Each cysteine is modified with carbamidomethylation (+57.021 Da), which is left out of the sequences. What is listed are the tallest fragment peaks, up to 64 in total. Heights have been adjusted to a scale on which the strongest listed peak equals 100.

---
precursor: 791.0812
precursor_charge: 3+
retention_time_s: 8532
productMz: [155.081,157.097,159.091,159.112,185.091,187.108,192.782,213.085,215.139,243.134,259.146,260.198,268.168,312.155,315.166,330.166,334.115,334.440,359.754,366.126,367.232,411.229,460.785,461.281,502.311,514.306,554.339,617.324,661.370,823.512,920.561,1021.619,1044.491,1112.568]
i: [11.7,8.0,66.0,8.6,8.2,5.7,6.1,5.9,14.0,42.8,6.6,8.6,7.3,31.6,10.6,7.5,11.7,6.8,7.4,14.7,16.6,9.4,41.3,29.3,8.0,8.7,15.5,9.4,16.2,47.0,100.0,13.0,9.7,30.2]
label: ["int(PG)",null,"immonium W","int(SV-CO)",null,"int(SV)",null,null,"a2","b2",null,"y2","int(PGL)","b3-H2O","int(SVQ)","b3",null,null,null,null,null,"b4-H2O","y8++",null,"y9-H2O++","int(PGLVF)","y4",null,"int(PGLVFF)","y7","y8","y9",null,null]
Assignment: LESVQLSYDWETPGLVFFLK 90%
Calculated monoisotopic mass: 2370.2148 Da
Error: +3.0 ppm
Share of listed intensity explained: 74%
Backbone bonds with an ion: 7 of 19
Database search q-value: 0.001
From protein: Porin (B9G79_15525, A0A1Z3NBM3)
Species: Bdellovibrio bacteriovorus
Precursor neutral mass: 2370.222 Da
Stretches of unproven order: L1-E2, V4-E11, G14-V16, L19-K20

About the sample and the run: Sample conditions: organism: Bdellovibrio bacteriovorus; material: cells; extract: whole cell extract; method: Q Exactive, HCD, 120 min gradient. Proteins were subjected to digestion with trypsin. The fragmentation method was HCD.